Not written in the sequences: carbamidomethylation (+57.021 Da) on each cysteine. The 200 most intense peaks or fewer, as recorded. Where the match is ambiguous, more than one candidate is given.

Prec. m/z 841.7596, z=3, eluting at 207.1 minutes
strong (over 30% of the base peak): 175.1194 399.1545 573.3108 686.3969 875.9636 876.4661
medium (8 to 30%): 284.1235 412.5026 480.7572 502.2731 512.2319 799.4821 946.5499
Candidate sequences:
1. GGFPGEDLPGVHDALDFLIANVNR (prob. 90%)
Mods: none; Calculated monoisotopic mass: 2522.2554 Da; Precursor error: +0.6 ppm; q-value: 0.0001; Protein match: Glutamate synthase small chain (gltD, G3XD09); Protein's organism: Pseudomonas aeruginosa; Residues the ladder does not order: G1-L8, P9-D16, N21-N23
Fragment annotation:
ion	m/z
y1	175.1194
int(PGE)	284.1235
int(PGED)	399.1545
y4	502.2731
y5	573.3108
y6	686.3969
y7	799.4821
y16++	875.9636
y16++ M+1	876.4661
y8	946.5499

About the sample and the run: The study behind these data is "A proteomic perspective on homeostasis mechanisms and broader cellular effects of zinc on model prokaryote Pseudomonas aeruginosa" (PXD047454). The sample derives from Pseudomonas aeruginosa PAO1. Sample details: material: cells; medium: M9 minimal medium; time: 16 h (mid-log phase). Protein cleavage by trypsin. Data acquired on Q Exactive.